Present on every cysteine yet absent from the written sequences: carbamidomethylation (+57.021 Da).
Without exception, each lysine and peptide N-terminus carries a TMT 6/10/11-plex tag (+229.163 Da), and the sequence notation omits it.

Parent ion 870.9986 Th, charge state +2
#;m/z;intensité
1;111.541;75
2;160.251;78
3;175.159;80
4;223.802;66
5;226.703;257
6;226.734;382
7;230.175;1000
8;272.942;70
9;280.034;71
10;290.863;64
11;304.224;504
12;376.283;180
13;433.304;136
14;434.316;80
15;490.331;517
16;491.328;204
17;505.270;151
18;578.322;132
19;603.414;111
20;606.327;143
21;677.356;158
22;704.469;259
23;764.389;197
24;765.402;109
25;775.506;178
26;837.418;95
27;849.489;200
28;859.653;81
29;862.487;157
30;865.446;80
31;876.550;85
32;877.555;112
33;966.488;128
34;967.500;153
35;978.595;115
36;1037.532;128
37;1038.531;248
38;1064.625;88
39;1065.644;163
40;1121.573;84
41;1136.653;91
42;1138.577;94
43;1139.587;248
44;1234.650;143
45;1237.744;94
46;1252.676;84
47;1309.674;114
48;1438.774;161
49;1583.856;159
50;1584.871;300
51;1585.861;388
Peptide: GW(diox)TASTTATIGGK (confidence 90%)
Mass error: +21.1 ppm | Share of listed intensity explained: 49% | Cleavages seen: 11 of 12 | Observed mass: 1739.983 Da
Peak annotations:
mz,ion
376.283,y1
433.304,y2
490.331,y3
603.414,y4
704.469,y5
775.506,y6
876.550,y7
1064.625,y9
505.270,b2
606.327,b3
677.356,b4
764.389,b5
865.446,b6
966.488,b7
1037.532,b8
1138.577,b9
578.322,a3
862.487,p-NH3(2+)
230.175,intact tag
491.328,y3+i
765.402,b5+i
967.500,b7+i

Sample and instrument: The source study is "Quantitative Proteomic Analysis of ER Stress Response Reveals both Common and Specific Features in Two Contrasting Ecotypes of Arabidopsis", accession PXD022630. The sample material stems from Arabidopsis thaliana. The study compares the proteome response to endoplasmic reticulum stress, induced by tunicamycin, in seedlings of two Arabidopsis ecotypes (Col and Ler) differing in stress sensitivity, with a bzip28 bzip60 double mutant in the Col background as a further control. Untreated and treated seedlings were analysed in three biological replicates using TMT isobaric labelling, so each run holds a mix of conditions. Experimental condition: material: whole seedlings. The protease used was trypsin. The mass spectrometer used was Q Exactive, with HCD as the fragmentation method.